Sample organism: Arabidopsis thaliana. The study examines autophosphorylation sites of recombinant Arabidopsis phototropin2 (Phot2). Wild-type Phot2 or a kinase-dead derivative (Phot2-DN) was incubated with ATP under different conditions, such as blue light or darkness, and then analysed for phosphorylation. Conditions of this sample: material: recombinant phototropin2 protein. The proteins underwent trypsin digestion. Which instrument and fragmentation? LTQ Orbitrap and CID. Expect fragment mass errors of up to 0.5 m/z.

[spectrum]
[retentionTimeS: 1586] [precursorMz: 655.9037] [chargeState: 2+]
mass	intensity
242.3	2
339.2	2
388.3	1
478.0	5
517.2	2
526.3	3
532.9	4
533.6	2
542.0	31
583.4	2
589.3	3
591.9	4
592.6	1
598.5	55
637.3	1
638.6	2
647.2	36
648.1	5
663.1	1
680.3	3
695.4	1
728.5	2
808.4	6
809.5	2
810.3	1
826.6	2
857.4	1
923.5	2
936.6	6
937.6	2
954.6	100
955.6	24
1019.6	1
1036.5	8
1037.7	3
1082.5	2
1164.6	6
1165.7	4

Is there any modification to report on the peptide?
No, none to report.

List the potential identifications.
DLKPENILLKK - 99%

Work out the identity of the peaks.
y3 at 388.3, y8^2 at 478.0, y9-H2O^2 at 532.9, y9^2 at 542.0, b5 at 583.4, y10-H2O^2 at 589.3, y10^2 at 598.5, prec-H2O^2 at 647.2, b6-NH3 at 680.3, y6 at 728.5, b8 at 923.5, y8-H2O at 936.6, y8 at 954.6, y8 isotope at 955.6, b9 at 1036.5, b10 at 1164.6, b10 isotope at 1165.7

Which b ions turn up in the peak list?
b5, b8, b9 and b10.

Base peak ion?
At m/z 954.6 the ion is y8, which denotes the last 8 residues (PENILLKK), charge 1+.